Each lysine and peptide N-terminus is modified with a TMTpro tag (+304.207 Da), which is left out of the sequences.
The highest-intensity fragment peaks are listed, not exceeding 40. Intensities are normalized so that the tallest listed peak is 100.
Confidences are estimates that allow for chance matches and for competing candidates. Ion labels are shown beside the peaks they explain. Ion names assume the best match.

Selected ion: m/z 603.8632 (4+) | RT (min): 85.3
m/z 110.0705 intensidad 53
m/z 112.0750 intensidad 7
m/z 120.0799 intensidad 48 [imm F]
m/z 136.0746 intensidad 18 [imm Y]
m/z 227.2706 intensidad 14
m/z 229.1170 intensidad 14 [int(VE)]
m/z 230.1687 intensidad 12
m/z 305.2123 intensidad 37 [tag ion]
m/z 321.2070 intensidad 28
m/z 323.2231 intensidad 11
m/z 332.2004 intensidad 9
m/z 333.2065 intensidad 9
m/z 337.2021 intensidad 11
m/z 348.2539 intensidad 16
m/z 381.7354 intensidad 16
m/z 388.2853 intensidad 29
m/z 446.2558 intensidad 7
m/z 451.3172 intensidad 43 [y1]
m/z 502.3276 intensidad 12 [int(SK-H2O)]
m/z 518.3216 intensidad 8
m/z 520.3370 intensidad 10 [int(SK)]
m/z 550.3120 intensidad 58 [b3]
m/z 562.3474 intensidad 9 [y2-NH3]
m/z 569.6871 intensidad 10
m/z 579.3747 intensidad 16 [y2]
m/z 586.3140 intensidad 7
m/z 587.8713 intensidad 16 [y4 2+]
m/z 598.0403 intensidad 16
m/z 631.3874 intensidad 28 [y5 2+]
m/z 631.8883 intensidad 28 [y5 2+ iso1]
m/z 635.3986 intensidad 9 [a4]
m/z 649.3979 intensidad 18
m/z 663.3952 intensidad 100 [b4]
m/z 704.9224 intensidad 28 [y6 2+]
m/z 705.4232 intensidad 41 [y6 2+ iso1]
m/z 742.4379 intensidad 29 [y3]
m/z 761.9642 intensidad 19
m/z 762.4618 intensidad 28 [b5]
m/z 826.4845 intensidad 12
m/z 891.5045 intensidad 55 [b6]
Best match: SSAIVEIFSKYQK, very high, 99%
Modifications: only the fixed ones; Chemical formula: C93[13C]21H185N19[15N]6O30; Calculated monoisotopic mass: 2411.4246 Da; Source protein: LIM domain and actin-binding protein 1 (LIMA1, Q9UHB6); Protein positions: 31-43

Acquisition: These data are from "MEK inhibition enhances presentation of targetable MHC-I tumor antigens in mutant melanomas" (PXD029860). Organism(s): Homo sapiens. Recorded for this sample: strain: SK-MEL-28; material: melanoma cells. The proteins were cleaved with trypsin. Run on Orbitrap Exploris 480, fragmented with HCD.